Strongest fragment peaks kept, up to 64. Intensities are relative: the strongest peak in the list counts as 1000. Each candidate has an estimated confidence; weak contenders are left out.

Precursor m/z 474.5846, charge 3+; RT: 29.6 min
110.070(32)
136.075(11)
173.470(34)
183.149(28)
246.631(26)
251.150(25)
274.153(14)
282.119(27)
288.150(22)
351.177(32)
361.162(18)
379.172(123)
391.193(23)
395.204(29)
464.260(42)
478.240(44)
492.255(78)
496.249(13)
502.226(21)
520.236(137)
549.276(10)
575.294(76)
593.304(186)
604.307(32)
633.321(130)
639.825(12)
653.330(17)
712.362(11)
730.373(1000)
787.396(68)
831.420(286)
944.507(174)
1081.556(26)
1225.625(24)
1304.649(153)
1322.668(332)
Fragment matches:
391.193  y3 +RES
520.236  y4 +E
633.321  y5 +I
730.373  y6 +P
831.420  y7 +T
944.507  y8 +L
1081.556  y9 +H
1225.625  y11 +GS
1322.668  y12 +P
478.240  b5
502.226  y4-H2O
712.362  y6-H2O
604.307  y11-H2O²⁺
1304.649  y12-H2O
653.330  y12-NH3²⁺
251.150  int HL
282.119  int GSH
379.172  int PGSH
395.204  int GSHL
492.255  int PGSHL
593.304  int PGSHLT
110.070  immonium H
Peptide candidates: {"VPGSHLTPIERES": "near certain, 99%"}
Modified residues: none; Calculated monoisotopic mass: 1420.7310 Da; Precursor mass error: +0.7 ppm; Share of listed intensity explained: 88%; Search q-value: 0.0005; Protein match: Interferon gamma receptor 1 (IFNGR1, P15260); Position in protein: 366-378; Observed mass: 1420.732 Da; Order not fixed by the main ion series: G3-S4, R11-S13

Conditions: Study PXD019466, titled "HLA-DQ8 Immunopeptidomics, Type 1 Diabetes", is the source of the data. The sample was obtained from Homo sapiens. Sample details: material: B lymphoblastoid cells (EBV-transformed), HLA-DQ8 immunopurified peptides; extract: anti-HLA-DQ immunoaffinity, acid elution. Note that the peptides were measured with no protease digestion. Spectrometer: Orbitrap Fusion.